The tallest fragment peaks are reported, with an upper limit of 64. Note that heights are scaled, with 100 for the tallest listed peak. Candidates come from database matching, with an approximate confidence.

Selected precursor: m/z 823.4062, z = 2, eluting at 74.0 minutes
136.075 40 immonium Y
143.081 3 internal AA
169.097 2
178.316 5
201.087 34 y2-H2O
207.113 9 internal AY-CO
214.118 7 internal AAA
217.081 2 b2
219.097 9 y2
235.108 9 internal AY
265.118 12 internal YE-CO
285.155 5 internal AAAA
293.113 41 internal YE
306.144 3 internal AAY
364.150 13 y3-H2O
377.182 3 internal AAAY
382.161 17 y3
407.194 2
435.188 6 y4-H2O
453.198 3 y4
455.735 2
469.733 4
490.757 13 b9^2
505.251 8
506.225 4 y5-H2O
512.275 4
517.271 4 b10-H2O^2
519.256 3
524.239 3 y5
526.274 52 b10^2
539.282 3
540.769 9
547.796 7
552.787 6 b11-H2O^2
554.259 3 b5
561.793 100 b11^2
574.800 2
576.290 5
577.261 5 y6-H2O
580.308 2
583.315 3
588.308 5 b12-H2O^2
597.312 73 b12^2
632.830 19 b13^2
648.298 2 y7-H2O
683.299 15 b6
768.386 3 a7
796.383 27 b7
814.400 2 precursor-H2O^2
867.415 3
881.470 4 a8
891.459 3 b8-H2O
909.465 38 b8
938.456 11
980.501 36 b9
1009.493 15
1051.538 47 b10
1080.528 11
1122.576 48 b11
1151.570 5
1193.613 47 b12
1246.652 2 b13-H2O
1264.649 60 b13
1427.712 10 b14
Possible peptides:
1. SELSHELIAAAAAYEA (high)
Modified residues: none
Elemental formula: C72H112N18O26
Calculated mass: 1644.7995 Da
Error: -1.0 ppm
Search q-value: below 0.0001
Precursor neutral mass: 1644.798 Da
Termini: one end was not made by the enzyme

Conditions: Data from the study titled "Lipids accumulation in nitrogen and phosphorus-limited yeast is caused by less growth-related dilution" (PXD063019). The study covers Yarrowia lipolytica and Rhodotorula toruloides. Conditions of this sample: strain: IFO0880; material: cells; method: label-free data-dependent acquisition, Orbitrap Fusion Lumos. Digestion was done with trypsin. For these spectra the fragmentation method was HCD.